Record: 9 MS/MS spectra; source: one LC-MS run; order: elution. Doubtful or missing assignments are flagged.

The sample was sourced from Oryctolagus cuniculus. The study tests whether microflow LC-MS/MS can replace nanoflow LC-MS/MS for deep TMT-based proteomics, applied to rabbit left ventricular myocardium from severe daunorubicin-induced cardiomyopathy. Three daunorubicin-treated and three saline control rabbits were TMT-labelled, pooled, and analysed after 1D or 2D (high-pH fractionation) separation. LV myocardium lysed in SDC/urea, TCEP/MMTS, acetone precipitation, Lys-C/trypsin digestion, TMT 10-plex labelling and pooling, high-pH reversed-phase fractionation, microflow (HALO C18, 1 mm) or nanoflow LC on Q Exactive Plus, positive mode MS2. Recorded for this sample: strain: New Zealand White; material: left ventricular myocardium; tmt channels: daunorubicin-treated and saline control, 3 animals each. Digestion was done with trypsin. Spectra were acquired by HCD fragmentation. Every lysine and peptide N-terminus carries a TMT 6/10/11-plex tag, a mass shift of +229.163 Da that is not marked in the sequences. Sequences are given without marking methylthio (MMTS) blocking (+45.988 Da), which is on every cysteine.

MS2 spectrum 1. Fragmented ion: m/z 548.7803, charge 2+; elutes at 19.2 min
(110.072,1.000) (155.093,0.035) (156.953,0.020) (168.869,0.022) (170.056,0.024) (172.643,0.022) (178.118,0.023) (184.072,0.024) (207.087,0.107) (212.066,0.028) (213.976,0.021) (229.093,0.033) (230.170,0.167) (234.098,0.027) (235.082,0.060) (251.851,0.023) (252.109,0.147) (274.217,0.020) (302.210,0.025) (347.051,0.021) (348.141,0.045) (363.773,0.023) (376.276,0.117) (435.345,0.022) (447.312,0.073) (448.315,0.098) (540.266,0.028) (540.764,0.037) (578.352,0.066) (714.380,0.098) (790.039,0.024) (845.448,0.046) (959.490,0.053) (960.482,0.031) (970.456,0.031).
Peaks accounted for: -
First choice: no peptide assigned

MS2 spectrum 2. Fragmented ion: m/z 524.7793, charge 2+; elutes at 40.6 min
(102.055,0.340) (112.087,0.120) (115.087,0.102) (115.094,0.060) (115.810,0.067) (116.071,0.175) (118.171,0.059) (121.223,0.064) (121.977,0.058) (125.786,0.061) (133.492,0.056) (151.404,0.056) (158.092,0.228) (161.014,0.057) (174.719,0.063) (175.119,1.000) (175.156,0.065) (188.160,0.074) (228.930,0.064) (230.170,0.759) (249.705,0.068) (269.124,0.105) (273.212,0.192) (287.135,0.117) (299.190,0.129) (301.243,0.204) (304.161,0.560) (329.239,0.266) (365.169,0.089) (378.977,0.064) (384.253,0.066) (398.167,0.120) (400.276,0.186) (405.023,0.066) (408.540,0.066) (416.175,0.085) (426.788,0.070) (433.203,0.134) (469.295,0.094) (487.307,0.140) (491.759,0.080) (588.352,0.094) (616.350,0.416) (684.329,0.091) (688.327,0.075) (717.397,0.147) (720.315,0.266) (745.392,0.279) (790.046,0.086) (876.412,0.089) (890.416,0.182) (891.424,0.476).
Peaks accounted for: y1 +R at 175.12, y2 +E at 304.16, y3 +E at 433.20, y6 +ASE at 720.32, b1 +V at 329.24, b2 +A at 400.28, b3 +S at 487.31, b4 +E at 616.35, b5 +E at 745.39, y1-NH3 at 158.09, y2-NH3 at 287.14, y3-NH3 at 416.18, b3-H2O at 469.30, a1 at 301.24, a4 at 588.35, a5 at 717.40, E immonium at 102.06, R-NH3 immonium at 112.09, tag ion at 230.17
First choice: VASEEER - 85%
PTMs: only the fixed ones
Molecular formula: C40[13C]4H74N11[15N]O17
Monoisotopic mass: 1047.5399 Da
Explained intensity: 63%
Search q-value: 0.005
Source protein: Coiled-coil-helix-coiled-coil-helix domain containing 3 (CHCHD3, A0A5F9CS83)
Protein positions: 144-150

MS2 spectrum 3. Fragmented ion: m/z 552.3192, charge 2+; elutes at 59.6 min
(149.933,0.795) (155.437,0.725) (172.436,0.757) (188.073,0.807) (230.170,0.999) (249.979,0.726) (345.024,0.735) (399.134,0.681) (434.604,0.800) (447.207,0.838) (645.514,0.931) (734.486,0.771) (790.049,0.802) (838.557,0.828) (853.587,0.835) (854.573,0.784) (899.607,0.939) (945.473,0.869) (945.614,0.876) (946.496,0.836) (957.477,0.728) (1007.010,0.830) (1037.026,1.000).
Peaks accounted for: -
First choice: unidentified

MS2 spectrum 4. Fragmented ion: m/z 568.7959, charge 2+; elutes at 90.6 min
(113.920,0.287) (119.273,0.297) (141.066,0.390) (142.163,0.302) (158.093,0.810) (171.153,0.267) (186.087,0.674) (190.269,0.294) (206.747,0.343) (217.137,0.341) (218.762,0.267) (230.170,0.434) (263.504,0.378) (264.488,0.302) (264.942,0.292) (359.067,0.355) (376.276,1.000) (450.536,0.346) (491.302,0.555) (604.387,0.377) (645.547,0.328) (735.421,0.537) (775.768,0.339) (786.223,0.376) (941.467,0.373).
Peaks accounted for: -
First choice: no reliable match

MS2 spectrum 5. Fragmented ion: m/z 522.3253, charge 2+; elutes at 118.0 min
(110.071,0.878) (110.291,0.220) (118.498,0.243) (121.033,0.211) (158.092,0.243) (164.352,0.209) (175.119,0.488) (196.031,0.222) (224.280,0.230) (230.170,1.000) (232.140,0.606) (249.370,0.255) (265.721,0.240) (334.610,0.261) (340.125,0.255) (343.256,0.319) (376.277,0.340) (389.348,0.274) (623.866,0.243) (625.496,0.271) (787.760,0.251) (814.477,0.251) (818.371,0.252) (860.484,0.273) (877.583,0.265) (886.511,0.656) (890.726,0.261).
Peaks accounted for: -
First choice: none found

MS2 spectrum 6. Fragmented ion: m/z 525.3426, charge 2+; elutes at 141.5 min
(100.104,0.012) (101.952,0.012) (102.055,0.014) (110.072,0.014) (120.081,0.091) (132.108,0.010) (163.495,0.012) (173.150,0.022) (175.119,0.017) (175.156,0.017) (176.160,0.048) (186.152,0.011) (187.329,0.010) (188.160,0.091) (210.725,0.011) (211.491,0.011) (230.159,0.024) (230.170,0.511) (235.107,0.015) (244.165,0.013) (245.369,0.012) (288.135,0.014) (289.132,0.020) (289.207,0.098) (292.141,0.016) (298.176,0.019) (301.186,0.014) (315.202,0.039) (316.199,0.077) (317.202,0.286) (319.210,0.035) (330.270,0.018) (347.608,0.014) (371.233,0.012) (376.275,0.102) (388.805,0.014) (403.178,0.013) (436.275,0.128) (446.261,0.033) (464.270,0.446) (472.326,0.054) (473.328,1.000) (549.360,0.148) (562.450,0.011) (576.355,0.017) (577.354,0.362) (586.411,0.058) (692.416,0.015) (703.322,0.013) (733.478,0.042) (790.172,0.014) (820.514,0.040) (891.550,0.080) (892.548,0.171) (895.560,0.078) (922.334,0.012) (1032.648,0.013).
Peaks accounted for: -
First choice: unassigned

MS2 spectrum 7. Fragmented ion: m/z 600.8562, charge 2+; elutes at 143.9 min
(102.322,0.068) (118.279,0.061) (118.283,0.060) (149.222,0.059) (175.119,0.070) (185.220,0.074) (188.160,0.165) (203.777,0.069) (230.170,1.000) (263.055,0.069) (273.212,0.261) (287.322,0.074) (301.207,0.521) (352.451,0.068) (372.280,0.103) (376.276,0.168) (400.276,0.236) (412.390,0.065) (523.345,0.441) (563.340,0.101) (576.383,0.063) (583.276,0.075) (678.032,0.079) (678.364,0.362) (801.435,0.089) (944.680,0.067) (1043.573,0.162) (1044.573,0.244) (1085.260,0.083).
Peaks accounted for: -
First choice: unassigned

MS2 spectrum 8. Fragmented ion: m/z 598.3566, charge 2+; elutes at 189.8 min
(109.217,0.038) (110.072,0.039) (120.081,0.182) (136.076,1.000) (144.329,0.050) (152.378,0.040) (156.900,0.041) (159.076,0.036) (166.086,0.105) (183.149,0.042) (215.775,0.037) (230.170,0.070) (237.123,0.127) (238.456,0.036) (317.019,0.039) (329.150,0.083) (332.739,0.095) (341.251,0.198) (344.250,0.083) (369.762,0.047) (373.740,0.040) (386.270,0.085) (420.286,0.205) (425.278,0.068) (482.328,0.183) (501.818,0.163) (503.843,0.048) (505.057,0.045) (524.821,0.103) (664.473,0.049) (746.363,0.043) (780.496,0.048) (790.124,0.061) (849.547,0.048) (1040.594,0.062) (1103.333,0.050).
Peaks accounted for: y1 +F at 166.09, y2 +Y at 329.15, b1 +R at 386.27, b2-NH3 at 482.33, b6-H2O at 849.55, b6-H2O^2 at 425.28, int GT at 159.08, F immonium at 120.08, Y immonium at 136.08, tag ion at 230.17
First choice: RLPIGTYF - 40%

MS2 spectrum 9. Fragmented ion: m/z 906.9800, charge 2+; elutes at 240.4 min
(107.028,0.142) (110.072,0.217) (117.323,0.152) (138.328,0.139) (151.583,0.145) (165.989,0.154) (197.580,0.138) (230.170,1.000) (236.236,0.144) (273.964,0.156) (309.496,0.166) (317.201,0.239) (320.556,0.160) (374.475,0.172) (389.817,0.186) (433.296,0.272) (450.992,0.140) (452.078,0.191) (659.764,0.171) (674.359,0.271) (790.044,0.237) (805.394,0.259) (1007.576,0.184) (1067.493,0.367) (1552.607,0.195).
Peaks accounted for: y2 +GK at 433.30, b1 +S at 317.20, b4 +LED at 674.36, b5 +M at 805.39, b7 +FD at 1067.49, tag ion at 230.17
First choice: SLEDMFDALEGK - 85%
PTMs: only the fixed ones
Molecular formula: C74[13C]8H131N15[15N]2O26S
Monoisotopic mass: 1811.9381 Da
Explained intensity: 43%
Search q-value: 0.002
Source protein: Carnitine O-palmitoyltransferase 2, mitochondrial (CPT2, G1TC19)
Protein positions: 594-605